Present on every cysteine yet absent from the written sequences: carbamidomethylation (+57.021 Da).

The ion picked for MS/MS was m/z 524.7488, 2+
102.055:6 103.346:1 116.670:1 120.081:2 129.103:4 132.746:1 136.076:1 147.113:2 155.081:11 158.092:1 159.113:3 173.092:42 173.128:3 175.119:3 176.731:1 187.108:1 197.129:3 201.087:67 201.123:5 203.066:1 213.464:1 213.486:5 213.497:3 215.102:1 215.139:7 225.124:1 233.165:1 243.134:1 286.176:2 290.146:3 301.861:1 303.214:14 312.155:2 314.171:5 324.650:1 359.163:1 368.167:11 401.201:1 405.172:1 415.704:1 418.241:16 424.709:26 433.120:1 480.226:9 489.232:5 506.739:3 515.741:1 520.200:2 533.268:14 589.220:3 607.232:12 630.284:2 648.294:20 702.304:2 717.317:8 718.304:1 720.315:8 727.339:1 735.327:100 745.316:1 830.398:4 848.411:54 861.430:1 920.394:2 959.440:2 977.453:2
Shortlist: {"AEISDDDRK": 0.99}
Theoretical neutral mass: 1047.4833 Da
Precursor error: -0.2 ppm
Explained intensity: 84%
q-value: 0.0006
Precursor neutral mass: 1047.483 Da
Termini: one end was not made by the enzyme
Order not shown by the fragments: none
Fragment ions:
102.055 immonium E
129.103 y1-H2O
147.113 y1
173.092 a2
173.128 internal-IS-CO
201.087 b2
201.123 internal-IS
203.066 internal-SD
215.139 internal-EI-CO
225.124 internal-EI-H2O
243.134 internal-EI
286.176 a3
303.214 y2
314.171 b3
324.650 y5^2
359.163 y6-H2O^2
368.167 y6^2
401.201 b4
415.704 y7-H2O^2
418.241 y3
424.709 y7^2
433.120 internal-SDDD
480.226 y8-H2O^2
489.232 y8^2
515.741 parent-H2O^2
533.268 y4
630.284 y5-H2O
648.294 y5
717.317 y6-H2O
718.304 y6-NH3
735.327 y6
830.398 y7-H2O
848.411 y7
959.440 y8-H2O
977.453 y8

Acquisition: The sample is from Stylophora pistillata. The peptides come from proteins digested with trypsin. The spectra were recorded on Q Exactive HF.